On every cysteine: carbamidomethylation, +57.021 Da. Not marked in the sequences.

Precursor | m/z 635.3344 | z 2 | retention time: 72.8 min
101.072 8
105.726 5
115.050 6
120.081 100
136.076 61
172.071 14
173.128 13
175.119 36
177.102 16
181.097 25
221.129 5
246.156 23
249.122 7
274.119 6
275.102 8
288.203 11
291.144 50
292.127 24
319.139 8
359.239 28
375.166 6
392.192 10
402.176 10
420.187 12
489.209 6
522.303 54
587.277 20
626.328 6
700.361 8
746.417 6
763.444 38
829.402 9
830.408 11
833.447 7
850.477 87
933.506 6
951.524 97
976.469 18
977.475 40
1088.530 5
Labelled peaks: immonium Q = 101.072, b_2 = 115.050, immonium F = 120.081, immonium Y = 136.076, b_3 = 172.071, y_1 = 175.119, int(FT-CO) = 221.129, int(FT) = 249.122, y_2 = 288.203, a_4 = 291.144, b_4 = 319.139, y_3 = 359.239, a_5 = 392.192, b_5-H2O = 402.176, b_5 = 420.187, b_6-H2O = 489.209, y_4 = 522.303, p-H2O^2 = 626.328, y_6-NH3 = 746.417, y_6 = 763.444, y_7-NH3 = 833.447, y_7 = 850.477, y_8-H2O = 933.506, y_8 = 951.524
Best match: GGGFTSQIYAIR (prob. 0.99)
PTMs: none; Chemical formula: C57H88N16O17; Theoretical neutral mass: 1268.6513 Da; Mass error: +2.3 ppm; Share of listed intensity explained: 74%; Backbone bonds with an ion: 9 of 11; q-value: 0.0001; Precursor neutral mass: 1268.654 Da
Probable co-eluting peptide: YQFELPEDAR, charge 2, m/z 634.30; its peaks: y_2 = 246.156, b_2 = 292.127, y_5 = 587.277, y_6 = 700.361, y_7 = 829.402, y_8 = 976.469

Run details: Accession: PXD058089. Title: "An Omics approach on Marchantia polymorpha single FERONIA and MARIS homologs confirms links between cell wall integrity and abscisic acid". Sample organism: Marchantia polymorpha. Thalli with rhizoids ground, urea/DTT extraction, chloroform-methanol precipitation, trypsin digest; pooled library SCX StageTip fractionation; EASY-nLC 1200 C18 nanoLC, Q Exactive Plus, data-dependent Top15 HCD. Experimental condition: run type: fraction series; material: thallus with rhizoids; pooled conditions: Tak-1, Tak-2, Mpfer-1, Mpmri-1; extract: strong cation exchange fractionation; fraction: SCX fraction 7. Digestion: trypsin. Measured on Q Exactive Plus (HCD).